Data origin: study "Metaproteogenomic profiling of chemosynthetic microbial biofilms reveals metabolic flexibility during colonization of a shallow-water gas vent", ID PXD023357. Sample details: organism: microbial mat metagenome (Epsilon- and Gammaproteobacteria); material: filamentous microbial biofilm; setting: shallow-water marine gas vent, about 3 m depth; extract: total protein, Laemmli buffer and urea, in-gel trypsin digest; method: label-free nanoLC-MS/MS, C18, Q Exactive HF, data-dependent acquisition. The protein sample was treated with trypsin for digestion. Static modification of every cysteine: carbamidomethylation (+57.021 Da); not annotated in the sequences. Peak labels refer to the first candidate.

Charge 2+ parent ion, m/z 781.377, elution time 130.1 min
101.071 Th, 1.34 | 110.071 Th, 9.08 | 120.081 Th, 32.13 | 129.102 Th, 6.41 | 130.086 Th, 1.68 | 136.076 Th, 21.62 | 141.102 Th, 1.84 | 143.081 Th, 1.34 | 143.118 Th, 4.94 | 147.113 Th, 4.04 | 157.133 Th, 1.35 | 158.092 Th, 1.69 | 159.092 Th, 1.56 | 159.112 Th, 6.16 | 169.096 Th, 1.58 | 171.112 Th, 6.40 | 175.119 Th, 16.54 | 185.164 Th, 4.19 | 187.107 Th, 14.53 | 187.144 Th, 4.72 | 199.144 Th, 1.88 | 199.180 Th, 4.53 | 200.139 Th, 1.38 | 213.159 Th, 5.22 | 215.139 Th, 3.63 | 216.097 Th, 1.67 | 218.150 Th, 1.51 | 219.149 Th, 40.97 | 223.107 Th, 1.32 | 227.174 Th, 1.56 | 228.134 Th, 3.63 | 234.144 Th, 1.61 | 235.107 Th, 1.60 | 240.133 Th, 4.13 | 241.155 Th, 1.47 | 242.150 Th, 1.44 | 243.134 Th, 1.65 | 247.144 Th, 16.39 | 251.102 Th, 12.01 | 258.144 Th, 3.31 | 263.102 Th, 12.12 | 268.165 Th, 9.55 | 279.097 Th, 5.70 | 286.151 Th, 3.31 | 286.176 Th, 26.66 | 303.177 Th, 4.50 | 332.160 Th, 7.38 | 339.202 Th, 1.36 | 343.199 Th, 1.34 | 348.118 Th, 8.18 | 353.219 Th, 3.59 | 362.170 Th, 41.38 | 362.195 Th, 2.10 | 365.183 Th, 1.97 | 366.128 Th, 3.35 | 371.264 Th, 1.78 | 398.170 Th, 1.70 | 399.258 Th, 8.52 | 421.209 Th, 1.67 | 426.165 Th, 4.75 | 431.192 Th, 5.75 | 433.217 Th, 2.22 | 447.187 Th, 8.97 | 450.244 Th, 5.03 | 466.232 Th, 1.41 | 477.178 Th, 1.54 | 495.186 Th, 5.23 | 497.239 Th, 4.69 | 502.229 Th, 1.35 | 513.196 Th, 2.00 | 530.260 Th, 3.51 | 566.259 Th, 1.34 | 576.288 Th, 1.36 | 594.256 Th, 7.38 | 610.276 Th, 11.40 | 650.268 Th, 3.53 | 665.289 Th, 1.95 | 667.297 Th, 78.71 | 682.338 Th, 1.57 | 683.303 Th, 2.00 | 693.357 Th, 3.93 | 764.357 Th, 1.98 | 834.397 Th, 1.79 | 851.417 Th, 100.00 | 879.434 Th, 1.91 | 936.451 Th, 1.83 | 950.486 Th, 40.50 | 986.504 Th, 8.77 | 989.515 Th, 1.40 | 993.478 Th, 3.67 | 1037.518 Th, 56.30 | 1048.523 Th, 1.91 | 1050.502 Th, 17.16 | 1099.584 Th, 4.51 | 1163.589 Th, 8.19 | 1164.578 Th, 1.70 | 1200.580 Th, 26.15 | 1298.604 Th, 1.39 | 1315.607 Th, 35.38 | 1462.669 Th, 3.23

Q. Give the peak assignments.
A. 175.12 = y1 | 303.18 = y2 | 450.24 = y3 | 610.28 = y4 | 667.30 = y5 | 851.42 = y7 | 950.49 = y8 | 1037.52 = y9 | 1200.58 = y10 | 1315.61 = y11 | 1462.67 = y12 | 247.14 = b2 | 362.17 = b3 | 158.09 = y1-17 | 286.15 = y2-17 | 433.22 = y3-17 | 650.27 = y5-17 | 834.40 = y7-17 | 594.26 = b5-18 | 764.36 = b7-18 | 219.15 = a2 | 143.12 = internal VA-28 | 171.11 = internal VA | 223.11 = internal YS-28 | 235.11 = internal FD-28 | 240.13 = internal SVA-18 | 242.15 = internal ALG | 251.10 = internal YS | 258.14 = internal SVA | 263.10 = internal FD | 279.10 = internal DY | 348.12 = internal DYS-18 | 366.13 = internal DYS | 421.21 = internal YSVA | 426.17 = internal FDY | 513.20 = internal FDYS | 101.07 = immonium Q | 120.08 = immonium F | 136.08 = immonium Y

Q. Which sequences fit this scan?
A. VFDYSVALGCFQR (99%)
Further peaks fit a co-eluting peptide: SVVIIGGGWGGLTM(+15.99)AK, 2+, precursor 781.42. Ions: 147.11 = y1 | 187.11 = b2 | 218.15 = y2 | 286.18 = b3 | 365.18 = y3 | 399.26 = b4 | 466.23 = y4 | 693.36 = y7 | 879.43 = y8 | 993.48 = y10 | 1050.50 = y11 | 1163.59 = y12